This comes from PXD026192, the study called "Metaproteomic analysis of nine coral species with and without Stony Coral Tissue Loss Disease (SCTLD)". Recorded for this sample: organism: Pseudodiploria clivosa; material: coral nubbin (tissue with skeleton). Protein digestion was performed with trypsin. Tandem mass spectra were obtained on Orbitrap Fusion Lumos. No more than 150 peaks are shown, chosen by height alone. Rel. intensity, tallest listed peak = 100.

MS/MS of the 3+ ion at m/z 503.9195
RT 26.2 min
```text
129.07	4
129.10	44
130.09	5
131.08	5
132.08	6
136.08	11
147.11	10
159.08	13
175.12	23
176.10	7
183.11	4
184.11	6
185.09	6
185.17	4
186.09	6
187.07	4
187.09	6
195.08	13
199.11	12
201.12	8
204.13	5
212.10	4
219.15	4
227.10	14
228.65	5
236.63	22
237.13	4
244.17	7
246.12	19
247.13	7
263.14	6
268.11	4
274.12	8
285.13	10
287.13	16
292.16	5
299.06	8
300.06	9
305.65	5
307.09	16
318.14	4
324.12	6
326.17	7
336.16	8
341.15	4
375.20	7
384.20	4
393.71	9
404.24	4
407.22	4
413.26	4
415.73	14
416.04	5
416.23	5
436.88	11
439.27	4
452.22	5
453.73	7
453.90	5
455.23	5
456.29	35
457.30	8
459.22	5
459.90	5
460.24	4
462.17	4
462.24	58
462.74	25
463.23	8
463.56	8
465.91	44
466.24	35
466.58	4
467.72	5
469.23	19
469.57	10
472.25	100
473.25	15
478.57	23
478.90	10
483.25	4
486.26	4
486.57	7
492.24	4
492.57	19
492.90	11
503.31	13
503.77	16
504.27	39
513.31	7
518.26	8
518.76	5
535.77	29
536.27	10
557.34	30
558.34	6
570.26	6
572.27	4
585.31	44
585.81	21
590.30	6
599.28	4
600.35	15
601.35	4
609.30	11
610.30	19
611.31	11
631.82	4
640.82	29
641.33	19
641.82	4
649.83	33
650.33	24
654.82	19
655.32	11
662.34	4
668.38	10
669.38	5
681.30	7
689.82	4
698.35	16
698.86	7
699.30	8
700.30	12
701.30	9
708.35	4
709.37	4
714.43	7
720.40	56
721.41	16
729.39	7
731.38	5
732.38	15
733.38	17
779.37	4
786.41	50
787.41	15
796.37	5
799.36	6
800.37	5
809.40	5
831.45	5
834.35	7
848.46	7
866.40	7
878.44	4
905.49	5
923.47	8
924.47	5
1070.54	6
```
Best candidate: NPEVFHGEKPAER, 99%
Share of listed intensity explained: 45%
Backbone bonds with an ion: 11 of 12
Observed mass: 1508.737 Da
Peak annotations:
175.12: y1 +R
375.20: y3 +AE
472.25: y4 +P
236.63: y4++
600.35: y5 +K
729.39: y6 +E
786.41: y7 +G
393.71: y7++
923.47: y8 +H
462.24: y8++
1070.54: y9 +F
535.77: y9++
585.31: y10++ +V
649.83: y11++ +E
698.35: y12++ +P
465.91: y12+++
212.10: b2 +NP
341.15: b3 +E
287.13: y2-NH3
455.23: y4-NH3
292.16: y5-NH3++
453.73: y8-NH3++
640.82: y11-H2O++
195.08: b2-NH3
324.12: b3-NH3
184.11: a2
326.17: internal-PEV
384.20: internal-VFH
452.22: internal-HGEK
610.30: internal-PEVFH
237.13: y4++ isotope
462.74: y8++ isotope
466.24: y12+++ isotope
466.58: y12+++ 2nd isotope
473.25: y4 isotope
536.27: y9++ isotope
585.81: y10++ isotope
601.35: y5 isotope
611.31: internal-PEVFH isotope
641.33: y11-H2O++ isotope
641.82: y11-H2O++ 2nd isotope
650.33: y11++ isotope
698.86: y12++ isotope
787.41: y7 isotope
924.47: y8 isotope